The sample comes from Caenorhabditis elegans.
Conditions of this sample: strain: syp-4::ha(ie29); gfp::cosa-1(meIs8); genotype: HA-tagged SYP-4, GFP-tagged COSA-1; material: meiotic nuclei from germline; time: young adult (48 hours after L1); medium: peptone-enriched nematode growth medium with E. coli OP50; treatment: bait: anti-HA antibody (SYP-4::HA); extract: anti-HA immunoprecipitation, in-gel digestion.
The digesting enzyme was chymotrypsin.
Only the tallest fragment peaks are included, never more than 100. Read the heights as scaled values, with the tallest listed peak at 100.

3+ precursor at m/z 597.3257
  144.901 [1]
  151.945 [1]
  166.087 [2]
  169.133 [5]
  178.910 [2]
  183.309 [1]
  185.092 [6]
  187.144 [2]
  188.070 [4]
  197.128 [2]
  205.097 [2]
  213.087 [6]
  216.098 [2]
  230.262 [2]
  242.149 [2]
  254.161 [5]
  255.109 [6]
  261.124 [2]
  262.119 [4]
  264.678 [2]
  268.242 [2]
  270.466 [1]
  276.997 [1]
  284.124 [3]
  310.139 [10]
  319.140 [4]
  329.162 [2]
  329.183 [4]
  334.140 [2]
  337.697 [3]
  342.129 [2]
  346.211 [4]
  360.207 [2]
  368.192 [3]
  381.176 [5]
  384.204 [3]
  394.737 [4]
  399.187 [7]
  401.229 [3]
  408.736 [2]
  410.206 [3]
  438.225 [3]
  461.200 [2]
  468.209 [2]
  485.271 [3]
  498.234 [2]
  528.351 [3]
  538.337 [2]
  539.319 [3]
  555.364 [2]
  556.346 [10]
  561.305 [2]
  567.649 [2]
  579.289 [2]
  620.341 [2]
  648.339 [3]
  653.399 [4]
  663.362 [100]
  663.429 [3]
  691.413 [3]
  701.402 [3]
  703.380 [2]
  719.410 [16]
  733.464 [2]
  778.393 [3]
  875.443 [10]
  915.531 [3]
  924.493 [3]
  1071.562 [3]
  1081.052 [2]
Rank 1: VKTNIYPVPDPRFPF
Assignment confidence: 0.99
Modifications: none; Calculated monoisotopic mass: 1788.9563 Da; Precursor mass error: -0.6 ppm; Matched intensity: 66%
Annotated peaks: 166.09 [y1]; 169.13 [int. PV-CO]; 185.09 [int. PD-CO]; 197.13 [int. PV]; 213.09 [int. PD]; 216.10 [int. TN]; 254.16 [int. PR]; 261.12 [int. YP]; 310.14 [int. PDP]; 329.18 [int. TNI]; 360.21 [b6^2]; 401.23 [int. PRF]; 408.74 [b7^2]; 410.21 [y3]; 438.23 [y7^2]; 528.35 [a5]; 538.34 [b5-H2O]; 539.32 [b5-NH3]; 556.35 [b5]; 663.36 [y5]; 691.41 [a6]; 701.40 [b6-H2O]; 719.41 [b6]; 778.39 [y6]; 875.44 [y7]; 915.53 [b8]; 1071.56 [y9]